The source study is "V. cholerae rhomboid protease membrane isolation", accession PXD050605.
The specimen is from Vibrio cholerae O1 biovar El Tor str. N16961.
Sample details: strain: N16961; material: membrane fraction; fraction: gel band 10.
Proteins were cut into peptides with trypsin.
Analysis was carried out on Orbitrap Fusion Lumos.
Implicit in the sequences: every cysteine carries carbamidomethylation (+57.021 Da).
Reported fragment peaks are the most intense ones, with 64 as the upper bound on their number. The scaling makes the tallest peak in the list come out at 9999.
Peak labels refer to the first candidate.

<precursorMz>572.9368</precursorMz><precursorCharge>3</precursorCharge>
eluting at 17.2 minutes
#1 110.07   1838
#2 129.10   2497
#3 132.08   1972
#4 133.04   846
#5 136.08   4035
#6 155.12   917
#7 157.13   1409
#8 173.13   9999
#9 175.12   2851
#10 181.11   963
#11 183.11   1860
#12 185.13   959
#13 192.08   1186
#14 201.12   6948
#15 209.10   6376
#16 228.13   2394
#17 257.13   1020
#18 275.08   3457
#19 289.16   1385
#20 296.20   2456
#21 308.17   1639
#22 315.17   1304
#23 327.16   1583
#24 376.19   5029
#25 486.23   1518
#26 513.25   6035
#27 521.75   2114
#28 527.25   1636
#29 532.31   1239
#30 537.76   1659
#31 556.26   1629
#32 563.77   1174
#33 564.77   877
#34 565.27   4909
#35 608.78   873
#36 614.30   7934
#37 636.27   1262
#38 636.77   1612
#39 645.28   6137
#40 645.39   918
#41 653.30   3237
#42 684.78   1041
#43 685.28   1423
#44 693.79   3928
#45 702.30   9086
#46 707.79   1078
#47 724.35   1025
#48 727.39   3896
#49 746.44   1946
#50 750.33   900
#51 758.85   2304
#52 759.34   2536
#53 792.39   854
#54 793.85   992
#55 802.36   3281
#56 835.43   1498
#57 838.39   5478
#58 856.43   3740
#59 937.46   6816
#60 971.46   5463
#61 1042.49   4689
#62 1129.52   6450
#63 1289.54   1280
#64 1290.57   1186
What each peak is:
- 110.07: immonium H
- 133.04: immonium C(cam)
- 173.13: a_2
- 175.12: y_1
- 183.11: b_2-H2O
- 201.12: b_2
- 228.13: IN internal
- 257.13: y_4++
- 275.08: NC internal
- 289.16: y_2
- 296.20: b_3-H2O
- 315.17: SIN internal
- 376.19: y_3
- 486.23: y_8++
- 513.25: y_4
- 521.75: y_9++
- 556.26: y_10-H2O++
- 565.27: y_10++
- 614.30: y_5
- 636.27: y_11-H2O++
- 636.77: y_11-NH3++
- 645.28: y_11++
- 693.79: y_12-NH3++
- 702.30: y_12++
- 727.39: y_6
- 750.33: y_13-NH3++
- 758.85: y_13++
- 759.34: y_13++ M+1
- 793.85: y_14-NH3++
- 802.36: y_14++
- 856.43: y_7
- 971.46: y_8
- 1042.49: y_9
- 1129.52: y_10
Candidates, best first:
* LSINCSADELTHSNR (99%)
PTMs: only the fixed ones | Calculated monoisotopic mass: 1715.7897 Da | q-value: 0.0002 | Neutral mass: 1715.789 Da | Residues whose order the peaks leave open: none